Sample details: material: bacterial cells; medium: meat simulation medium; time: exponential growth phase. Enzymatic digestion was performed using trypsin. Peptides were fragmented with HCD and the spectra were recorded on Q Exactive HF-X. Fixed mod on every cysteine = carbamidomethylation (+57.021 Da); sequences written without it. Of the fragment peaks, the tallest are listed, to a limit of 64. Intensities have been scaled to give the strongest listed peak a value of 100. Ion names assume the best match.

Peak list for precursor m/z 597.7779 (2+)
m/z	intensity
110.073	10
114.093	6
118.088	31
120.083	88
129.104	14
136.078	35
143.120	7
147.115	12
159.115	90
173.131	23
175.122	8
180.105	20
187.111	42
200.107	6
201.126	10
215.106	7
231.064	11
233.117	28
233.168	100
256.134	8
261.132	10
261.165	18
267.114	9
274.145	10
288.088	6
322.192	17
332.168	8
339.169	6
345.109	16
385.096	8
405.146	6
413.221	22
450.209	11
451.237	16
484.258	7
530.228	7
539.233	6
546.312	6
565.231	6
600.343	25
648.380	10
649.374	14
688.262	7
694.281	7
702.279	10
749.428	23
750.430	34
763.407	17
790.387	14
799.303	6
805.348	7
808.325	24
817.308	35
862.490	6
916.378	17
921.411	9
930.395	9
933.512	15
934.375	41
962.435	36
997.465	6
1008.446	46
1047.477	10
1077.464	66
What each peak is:
147.12,y(1) +K
450.21,y(4) +GMD
565.23,y(5) +D
694.28,y(6) +E
808.33,y(7) +N
921.41,y(8) +L
1008.45,y(9) +S
187.11,b(2) +SV
274.15,b(3) +S
129.10,y(1)-18
256.13,b(3)-18
916.38,b(9)-17
159.12,a(2)
Top hit: SVSLNEDGMDK, probability 0.99
Mods: none | Formula: C47H79N13O21S | Calculated monoisotopic mass: 1193.5234 Da | Precursor mass error: +14.9 ppm | Explained intensity: 24% | Source protein: Protein translocase subunit SecA (secA, A0A2X0R1Y7) | Observed mass: 1193.541 Da | Residues whose order the peaks leave open: S1-V2, G8-D10